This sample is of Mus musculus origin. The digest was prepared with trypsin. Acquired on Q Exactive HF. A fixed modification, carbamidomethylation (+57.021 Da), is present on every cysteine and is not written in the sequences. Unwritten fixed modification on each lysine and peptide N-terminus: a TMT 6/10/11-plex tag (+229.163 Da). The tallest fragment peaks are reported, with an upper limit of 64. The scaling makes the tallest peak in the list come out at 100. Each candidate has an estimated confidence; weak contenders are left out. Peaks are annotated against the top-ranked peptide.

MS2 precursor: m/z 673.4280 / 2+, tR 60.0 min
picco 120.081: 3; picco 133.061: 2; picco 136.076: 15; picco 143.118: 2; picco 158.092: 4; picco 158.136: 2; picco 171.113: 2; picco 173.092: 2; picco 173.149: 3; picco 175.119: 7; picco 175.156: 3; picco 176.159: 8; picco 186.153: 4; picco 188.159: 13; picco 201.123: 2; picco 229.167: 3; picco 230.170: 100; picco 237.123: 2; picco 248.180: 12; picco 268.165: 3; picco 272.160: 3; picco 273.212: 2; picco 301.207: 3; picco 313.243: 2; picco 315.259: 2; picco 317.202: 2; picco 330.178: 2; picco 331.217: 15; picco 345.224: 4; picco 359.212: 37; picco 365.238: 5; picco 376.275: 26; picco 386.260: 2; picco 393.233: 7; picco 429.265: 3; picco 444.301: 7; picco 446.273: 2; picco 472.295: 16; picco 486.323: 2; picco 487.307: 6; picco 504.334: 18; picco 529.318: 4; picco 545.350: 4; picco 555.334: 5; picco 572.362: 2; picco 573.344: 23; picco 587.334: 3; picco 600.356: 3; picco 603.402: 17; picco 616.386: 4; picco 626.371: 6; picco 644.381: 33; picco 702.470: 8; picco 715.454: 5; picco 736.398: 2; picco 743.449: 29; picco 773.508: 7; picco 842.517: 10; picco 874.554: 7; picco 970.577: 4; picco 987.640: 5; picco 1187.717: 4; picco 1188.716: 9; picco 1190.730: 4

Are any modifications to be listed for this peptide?
No.

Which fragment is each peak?
143.118 = internal-AV-CO, 171.113 = internal-AV, 173.092 = internal-TA, 230.170 = intact tag, 272.160 = internal-TAV, 331.217 = a1, 359.212 = b1, 376.275 = y1, 429.265 = y6-NH3^2+, 444.301 = a2, 472.295 = b2, 486.323 = y2-H2O, 487.307 = y2-NH3, 504.334 = y2, 545.350 = a3, 555.334 = b3-H2O, 573.344 = b3, 603.402 = y3, 616.386 = a4, 626.371 = b4-H2O, 644.381 = b4, 702.470 = y4, 715.454 = a5, 743.449 = b5, 773.508 = y5, 842.517 = b6, 874.554 = y6, 970.577 = b7, 987.640 = y7

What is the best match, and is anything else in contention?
{"ELTAVVQK": 0.99}

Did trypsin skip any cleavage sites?
It has none.

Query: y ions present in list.
y1, y2, y3, y4, y5, y6 and y7.

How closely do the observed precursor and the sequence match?
Referenced to the computed m/z of 673.4264, the error is +2.4 ppm.